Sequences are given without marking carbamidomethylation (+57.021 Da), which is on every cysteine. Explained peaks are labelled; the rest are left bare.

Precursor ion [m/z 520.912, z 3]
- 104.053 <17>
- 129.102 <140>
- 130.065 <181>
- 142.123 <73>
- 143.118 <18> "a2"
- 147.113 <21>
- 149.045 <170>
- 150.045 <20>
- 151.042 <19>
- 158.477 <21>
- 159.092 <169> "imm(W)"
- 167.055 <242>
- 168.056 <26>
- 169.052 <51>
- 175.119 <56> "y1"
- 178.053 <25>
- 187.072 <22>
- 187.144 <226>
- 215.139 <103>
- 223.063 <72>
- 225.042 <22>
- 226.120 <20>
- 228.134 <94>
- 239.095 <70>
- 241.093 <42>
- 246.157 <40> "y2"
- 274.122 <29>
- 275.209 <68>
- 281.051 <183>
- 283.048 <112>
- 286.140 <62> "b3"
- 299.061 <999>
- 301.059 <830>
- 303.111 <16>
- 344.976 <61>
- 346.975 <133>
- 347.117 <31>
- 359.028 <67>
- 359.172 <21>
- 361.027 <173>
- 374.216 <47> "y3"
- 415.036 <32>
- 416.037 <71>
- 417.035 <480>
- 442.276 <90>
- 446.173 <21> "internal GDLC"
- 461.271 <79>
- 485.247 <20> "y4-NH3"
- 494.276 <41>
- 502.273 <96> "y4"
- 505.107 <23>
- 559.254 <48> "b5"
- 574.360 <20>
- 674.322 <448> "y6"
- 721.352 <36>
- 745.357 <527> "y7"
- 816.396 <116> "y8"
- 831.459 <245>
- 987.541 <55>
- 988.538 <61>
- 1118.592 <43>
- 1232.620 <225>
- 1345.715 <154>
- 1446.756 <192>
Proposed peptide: IGDLCWAAGDQQAR
Posterior probability: 0.99
Modifications: only the fixed ones | Chemical formula: C65H101N21O22S | Theoretical neutral mass: 1559.7151 Da | Backbone bonds with an ion: 9 of 13 | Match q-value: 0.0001 | Protein match: Pyruvate dehydrogenase E1 component (aceE, P0AFG9) | Protein positions: 608-621 | Measured neutral mass: 1559.714 Da

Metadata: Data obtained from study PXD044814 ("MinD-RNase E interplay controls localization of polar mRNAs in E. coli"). Source organism: Escherichia coli. Protein digestion was performed with trypsin. Acquisition instrument: Q Exactive Plus. The software merged each recognised isotope cluster into one peak at charge 1.